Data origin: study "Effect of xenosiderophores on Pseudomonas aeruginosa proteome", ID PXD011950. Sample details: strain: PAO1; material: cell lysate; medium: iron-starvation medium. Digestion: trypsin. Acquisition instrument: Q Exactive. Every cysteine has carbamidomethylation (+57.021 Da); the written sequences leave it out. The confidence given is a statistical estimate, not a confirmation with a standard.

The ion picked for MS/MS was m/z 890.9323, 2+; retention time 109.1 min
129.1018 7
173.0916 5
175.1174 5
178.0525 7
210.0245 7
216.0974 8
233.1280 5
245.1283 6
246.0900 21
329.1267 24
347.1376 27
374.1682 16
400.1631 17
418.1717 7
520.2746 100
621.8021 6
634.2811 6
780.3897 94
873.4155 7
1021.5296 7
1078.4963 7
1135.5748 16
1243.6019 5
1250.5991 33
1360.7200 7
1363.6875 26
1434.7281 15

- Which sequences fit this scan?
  {"MNTALDNLQPYPFEK": "99%"}

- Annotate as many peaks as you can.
  129.1018 (y1-H2O), 173.0916 (int(TA)), 216.0974 (int(NT)), 245.1283 (int(PF)), 246.0900 (b2), 329.1267 (b3-H2O), 347.1376 (b3), 374.1682 (int(PFE)), 400.1631 (b4-H2O), 418.1717 (b4), 520.2746 (y4), 634.2811 (int(PYPFE)), 780.3897 (y6), 873.4155 (b8), 1021.5296 (y8), 1135.5748 (y9), 1250.5991 (y10), 1363.6875 (y11), 1434.7281 (y12)